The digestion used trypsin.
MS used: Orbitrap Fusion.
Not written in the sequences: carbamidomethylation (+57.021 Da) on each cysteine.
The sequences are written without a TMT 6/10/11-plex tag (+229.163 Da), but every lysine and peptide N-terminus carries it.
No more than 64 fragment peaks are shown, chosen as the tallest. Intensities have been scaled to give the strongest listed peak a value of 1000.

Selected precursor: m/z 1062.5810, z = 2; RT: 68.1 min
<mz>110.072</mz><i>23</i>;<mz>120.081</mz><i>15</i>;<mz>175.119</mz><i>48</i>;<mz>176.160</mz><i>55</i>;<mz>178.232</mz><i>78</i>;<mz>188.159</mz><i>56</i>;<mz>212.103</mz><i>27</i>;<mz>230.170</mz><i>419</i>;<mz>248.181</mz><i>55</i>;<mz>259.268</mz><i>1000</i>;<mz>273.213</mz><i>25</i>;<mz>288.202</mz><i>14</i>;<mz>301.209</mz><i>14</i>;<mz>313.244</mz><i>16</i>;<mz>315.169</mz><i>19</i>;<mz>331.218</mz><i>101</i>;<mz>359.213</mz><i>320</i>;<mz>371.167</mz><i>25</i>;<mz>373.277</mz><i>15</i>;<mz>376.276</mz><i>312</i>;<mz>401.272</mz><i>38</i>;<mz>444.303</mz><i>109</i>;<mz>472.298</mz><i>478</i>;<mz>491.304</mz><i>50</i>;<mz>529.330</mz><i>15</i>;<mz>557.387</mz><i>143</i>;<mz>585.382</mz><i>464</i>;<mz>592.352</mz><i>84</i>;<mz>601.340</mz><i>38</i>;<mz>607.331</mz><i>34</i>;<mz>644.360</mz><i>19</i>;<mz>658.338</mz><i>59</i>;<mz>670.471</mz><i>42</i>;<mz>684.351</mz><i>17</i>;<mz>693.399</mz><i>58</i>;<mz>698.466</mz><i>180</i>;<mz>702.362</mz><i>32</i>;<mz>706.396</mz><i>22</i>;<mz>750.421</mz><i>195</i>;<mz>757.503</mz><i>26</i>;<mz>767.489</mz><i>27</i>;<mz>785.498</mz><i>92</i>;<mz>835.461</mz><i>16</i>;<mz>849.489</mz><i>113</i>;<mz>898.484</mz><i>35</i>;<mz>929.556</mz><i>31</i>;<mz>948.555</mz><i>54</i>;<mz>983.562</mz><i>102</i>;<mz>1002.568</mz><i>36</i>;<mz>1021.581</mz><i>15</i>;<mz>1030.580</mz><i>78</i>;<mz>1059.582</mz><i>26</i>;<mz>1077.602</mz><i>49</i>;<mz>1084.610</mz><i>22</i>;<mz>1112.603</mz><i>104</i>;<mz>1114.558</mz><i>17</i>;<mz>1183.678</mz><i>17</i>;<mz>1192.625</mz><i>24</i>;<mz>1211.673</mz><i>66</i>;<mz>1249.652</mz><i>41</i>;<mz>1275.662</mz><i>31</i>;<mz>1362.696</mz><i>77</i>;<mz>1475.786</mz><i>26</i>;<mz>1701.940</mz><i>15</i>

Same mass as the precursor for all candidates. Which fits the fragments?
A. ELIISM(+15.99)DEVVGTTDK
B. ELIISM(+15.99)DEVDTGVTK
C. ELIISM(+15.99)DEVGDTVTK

Candidate A. The number of matched b and y ions is 15 for A, 11 for B and 11 for C.

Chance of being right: 99%
Fragment assignments:
ion	m/z
b2	472.298
b3	585.382
whole tag	230.170
b1	359.213
y1	376.276
y5	750.421
b4	698.466
a3	557.387
y6	849.489
a2	444.303
b8-64	1112.603
b7-64	983.562
a1	331.218
b5	785.498
y3	592.352
parent-64^2+	1030.580
y11-64	1362.696
b9-64	1211.673
y4	693.399
y7	948.555
y2	491.304
y8	1077.602
a4	670.471
b9	1275.662
b5-18	767.489
y8-18	1059.582
a5	757.503
y12-64	1475.786
y9	1192.625
y14-64	1701.940